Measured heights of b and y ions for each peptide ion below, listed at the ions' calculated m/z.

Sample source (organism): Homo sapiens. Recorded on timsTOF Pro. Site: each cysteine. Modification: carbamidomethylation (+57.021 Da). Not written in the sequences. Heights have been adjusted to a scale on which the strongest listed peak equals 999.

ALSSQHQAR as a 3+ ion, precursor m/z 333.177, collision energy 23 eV
246.156 198 y2
256.140 220 y4^2
312.659 209 b6^2
363.686 441 y6^2
374.215 539 y3
407.202 152 y7^2
412.206 273 b8^2
511.274 999 y4
639.332 578 y5
726.364 494 y6
813.396 87 y7

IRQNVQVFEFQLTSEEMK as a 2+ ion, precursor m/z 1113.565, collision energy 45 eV
724.318 681 y6
838.489 166 b7
1112.529 999 y9
1114.600 848 b9
1241.572 394 y10

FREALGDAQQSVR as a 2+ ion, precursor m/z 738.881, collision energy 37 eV
304.177 765 b2
433.219 728 b3
489.278 999 y4
504.257 765 b4
617.337 123 y5
617.341 715 b5
688.374 826 y6
789.389 789 b7
803.401 629 y7
860.422 679 y8
860.426 407 b8
988.485 271 b9
1044.543 333 y10
1173.586 271 y11

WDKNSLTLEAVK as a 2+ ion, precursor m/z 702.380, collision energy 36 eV
302.114 425 b2
317.218 861 y3
430.208 125 b3
446.261 787 y4
544.251 999 b4
559.345 575 y5
631.283 974 b5
660.393 400 y6
744.367 287 b6
773.477 387 y7
860.509 737 y8
974.552 500 y9
1102.647 512 y10
1158.579 125 b10
1217.674 125 y11

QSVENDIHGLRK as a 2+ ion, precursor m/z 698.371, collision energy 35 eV
216.098 385 b2
303.214 448 y2
315.166 173 b3
416.298 102 y3
444.209 252 b4
473.319 999 y4
558.252 197 b5
610.378 755 y5
673.279 315 b6
723.462 873 y6
786.363 268 b7
838.489 315 y7
923.422 220 b8
952.532 283 y8
980.443 181 b9
1081.575 330 y9
1180.643 433 y10
1267.675 87 y11

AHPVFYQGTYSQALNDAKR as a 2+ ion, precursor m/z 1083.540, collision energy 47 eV
374.251 999 y3
715.356 196 b6
716.405 856 y6
787.442 196 y7
843.415 981 b7
900.436 428 b8
915.501 999 y8

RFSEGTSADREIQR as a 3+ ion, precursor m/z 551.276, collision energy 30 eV
351.206 478 y5^2
408.720 514 y6^2
416.262 735 y3
444.238 735 y7^2
520.251 323 b4
545.304 176 y4
554.263 206 b10^2
566.789 397 y10^2
577.273 999 b5
618.784 411 b11^2
674.826 353 y12^2
675.326 426 b12^2
678.321 235 b6
739.355 566 b13^2
748.360 668 y13^2
951.417 551 b9

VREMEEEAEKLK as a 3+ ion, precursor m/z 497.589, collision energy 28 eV
256.177 487 b2
260.197 327 y2
294.689 240 y5^2
323.155 506 b5^2
385.219 247 b3
388.292 339 y3
423.732 296 y7^2
488.253 333 y8^2
516.260 679 b4
517.334 925 y4
552.237 290 b9^2
588.372 999 y5
618.295 462 y10^2
645.302 660 b5
672.827 407 b11^2
696.345 86 y11^2
717.414 253 y6
774.345 592 b6
846.457 271 y7
903.388 216 b7
974.425 130 b8
975.499 136 y8
1103.467 86 b9

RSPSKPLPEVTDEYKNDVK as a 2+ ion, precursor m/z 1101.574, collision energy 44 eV
361.208 404 y3
475.251 876 y4
556.320 819 b5
603.346 517 y5
653.373 415 b6
766.409 337 y6
766.457 999 b7
863.510 415 b8
1210.595 337 y10
1436.690 595 y12
1436.738 112 b13

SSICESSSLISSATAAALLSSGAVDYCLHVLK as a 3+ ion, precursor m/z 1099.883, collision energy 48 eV
288.155 782 b3
448.186 192 b4
496.324 705 y4
573.802 999 y9^2
577.229 948 b5
664.261 564 b6
681.348 461 y12^2
751.293 141 b7
769.439 743 y6
838.325 141 b8
908.985 397 y17^2
932.502 602 y7
1047.529 333 y8
1064.493 679 b10
1074.062 730 y21^2
1117.578 615 y22^2
1217.635 551 y10
1317.694 512 y26^2
1361.210 653 y27^2
1361.688 794 y12
1425.731 141 y28^2

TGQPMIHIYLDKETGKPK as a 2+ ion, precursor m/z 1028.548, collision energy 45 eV
244.166 959 y2
372.261 280 y3
384.188 293 b4
429.282 613 y4
515.228 506 b5
530.330 999 y5
628.312 453 b6
765.371 266 b7
787.467 559 y7
878.455 426 b8
1015.578 360 y9
1178.642 133 y10
1269.630 519 b11
1291.726 786 y11

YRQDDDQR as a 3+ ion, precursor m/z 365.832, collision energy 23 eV
282.132 191 b4^2
303.178 999 y2
320.172 426 b2
397.159 408 b6^2
418.204 452 y3
448.230 443 b3
466.713 686 y7^2
533.231 782 y4
563.257 573 b4
648.258 443 y5
678.284 686 b5
776.317 113 y6
793.311 304 b6

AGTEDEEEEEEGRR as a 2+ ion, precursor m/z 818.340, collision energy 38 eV
230.114 647 b3
388.242 985 y3
474.183 661 b5
517.284 957 y4
603.226 338 b6
646.327 999 y5
732.268 141 b7
775.369 352 y6
861.311 310 b8
904.412 760 y7
990.353 169 b9
1033.454 366 y8
1119.396 647 b10
1277.524 563 y10
1461.561 549 b13